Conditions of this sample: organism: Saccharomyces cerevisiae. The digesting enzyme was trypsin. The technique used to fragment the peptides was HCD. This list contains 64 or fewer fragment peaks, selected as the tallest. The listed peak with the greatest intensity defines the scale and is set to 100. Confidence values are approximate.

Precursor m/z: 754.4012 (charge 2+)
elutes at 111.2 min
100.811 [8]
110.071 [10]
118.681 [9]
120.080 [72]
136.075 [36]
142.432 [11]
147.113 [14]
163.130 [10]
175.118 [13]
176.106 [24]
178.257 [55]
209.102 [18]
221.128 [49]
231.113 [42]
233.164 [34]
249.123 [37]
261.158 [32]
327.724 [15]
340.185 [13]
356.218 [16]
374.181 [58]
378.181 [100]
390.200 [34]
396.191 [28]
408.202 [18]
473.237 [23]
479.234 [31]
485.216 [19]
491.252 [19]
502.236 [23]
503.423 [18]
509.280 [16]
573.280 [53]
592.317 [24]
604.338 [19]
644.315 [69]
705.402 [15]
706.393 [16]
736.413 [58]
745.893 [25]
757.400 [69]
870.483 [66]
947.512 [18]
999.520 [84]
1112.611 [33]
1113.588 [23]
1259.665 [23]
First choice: FTFLEILAAQHAF 99%
Modifications: none | Molecular formula: C74H106N16O18 | Error: +0.5 ppm | Intensity explained: 69% | Bond coverage: 9 of 12 | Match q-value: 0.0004 | Cleavage: one end was not made by the enzyme | Order taken from the database: F1-T2, H11-F13
Ion assignments:
100.811 [8] "none"
110.071 [10] "immonium H"
118.681 [9] "none"
120.080 [72] "immonium F"
136.075 [36] "none"
142.432 [11] "none"
147.113 [14] "none"
163.130 [10] "none"
175.118 [13] "none"
176.106 [24] "none"
178.257 [55] "none"
209.102 [18] "internal-HA"
221.128 [49] "a2"
231.113 [42] "b2-H2O"
233.164 [34] "internal-FL-CO"
249.123 [37] "b2"
261.158 [32] "internal-FL"
327.724 [15] "none"
340.185 [13] "none"
356.218 [16] "internal-LEI"
374.181 [58] "y3"
378.181 [100] "b3-H2O"
390.200 [34] "internal-FLE"
396.191 [28] "b3"
408.202 [18] "none"
473.237 [23] "none"
479.234 [31] "none"
485.216 [19] "y4-NH3"
491.252 [19] "internal-TFLE"
502.236 [23] "y4"
503.423 [18] "none"
509.280 [16] "b4"
573.280 [53] "y5"
592.317 [24] "none"
604.338 [19] "none"
644.315 [69] "y6"
705.402 [15] "none"
706.393 [16] "none"
736.413 [58] "none"
745.893 [25] "precursor-NH3++"
757.400 [69] "y7"
870.483 [66] "y8"
947.512 [18] "none"
999.520 [84] "y9"
1112.611 [33] "y10"
1113.588 [23] "none"
1259.665 [23] "y11"